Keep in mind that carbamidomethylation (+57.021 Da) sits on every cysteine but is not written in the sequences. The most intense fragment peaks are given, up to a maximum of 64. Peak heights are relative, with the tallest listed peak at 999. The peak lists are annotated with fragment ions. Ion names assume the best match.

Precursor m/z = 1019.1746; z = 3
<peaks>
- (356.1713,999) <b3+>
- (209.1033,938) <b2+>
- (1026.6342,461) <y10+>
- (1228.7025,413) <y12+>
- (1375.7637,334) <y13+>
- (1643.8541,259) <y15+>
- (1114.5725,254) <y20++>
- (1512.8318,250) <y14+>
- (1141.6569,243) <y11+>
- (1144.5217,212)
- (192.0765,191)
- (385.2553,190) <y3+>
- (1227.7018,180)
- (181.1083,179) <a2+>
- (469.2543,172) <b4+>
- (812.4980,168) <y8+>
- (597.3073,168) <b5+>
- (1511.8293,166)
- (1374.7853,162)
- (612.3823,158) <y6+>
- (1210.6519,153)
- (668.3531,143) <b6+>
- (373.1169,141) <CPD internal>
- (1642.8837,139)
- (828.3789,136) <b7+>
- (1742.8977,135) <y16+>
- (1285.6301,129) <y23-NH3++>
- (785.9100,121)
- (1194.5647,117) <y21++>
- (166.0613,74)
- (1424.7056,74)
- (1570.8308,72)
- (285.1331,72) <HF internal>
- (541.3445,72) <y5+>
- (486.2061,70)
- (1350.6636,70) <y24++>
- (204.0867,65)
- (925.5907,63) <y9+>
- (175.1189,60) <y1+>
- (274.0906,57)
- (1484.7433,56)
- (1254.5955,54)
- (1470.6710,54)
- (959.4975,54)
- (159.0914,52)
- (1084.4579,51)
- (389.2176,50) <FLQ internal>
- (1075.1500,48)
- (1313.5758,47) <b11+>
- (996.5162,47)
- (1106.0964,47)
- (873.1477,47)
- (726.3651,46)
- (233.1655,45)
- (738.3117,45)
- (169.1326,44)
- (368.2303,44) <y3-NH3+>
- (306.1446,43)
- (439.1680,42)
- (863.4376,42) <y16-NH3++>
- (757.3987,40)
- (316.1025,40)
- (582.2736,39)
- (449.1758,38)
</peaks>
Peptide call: AHFLQACPDCLVMHFSN[Deamidated]TITVAGVPIR - high, 99%
Modified residues: deamidation on N17
Error: +4.6 ppm
Protein: Saxitoxin and tetrodotoxin-binding protein 1 (LOC106611802, A0A1S3SU51)
Neutral mass: 3054.502 Da
Residues whose order the peaks leave open: A1-H2, P8-L11, T20-V21, G23-V24, P25-I26

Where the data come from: The sample under study is from Salmo salar. The digesting enzyme was trypsin. Instrument of acquisition: Q Exactive.